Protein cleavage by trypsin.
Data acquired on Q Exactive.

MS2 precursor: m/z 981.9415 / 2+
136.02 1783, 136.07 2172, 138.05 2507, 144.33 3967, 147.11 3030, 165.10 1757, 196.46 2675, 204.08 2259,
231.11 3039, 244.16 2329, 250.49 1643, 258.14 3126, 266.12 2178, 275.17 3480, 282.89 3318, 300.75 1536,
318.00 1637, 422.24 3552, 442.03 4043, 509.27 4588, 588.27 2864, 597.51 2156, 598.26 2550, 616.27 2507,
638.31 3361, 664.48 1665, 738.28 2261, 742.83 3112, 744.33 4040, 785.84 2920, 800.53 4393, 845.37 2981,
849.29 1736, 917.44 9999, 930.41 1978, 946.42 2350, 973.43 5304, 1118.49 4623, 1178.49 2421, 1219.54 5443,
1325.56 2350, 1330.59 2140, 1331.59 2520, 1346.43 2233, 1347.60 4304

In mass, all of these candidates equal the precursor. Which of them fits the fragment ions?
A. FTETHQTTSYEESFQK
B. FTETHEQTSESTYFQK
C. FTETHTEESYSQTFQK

Choice A (FTETHQTTSYEESFQK).

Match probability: 0.99
Identified fragments:
* 136.07 = immonium Y
* 147.11 = y(1)
* 231.11 = b(2)-18
* 258.14 = y(2)-17
* 266.12 = internal HQ
* 275.17 = y(2)
* 422.24 = y(3)
* 509.27 = y(4)
* 588.27 = a(5)
* 598.26 = b(5)-18
* 616.27 = b(5)
* 638.31 = y(5)
* 742.83 = y(12)(2+)
* 744.33 = b(6)
* 845.37 = b(7)
* 930.41 = y(7)
* 946.42 = b(8)
* 973.43 = prec-17(2+)
* 1118.49 = y(9)
* 1178.49 = b(10)-18
* 1219.54 = y(10)
* 1325.56 = b(11)
* 1347.60 = y(11)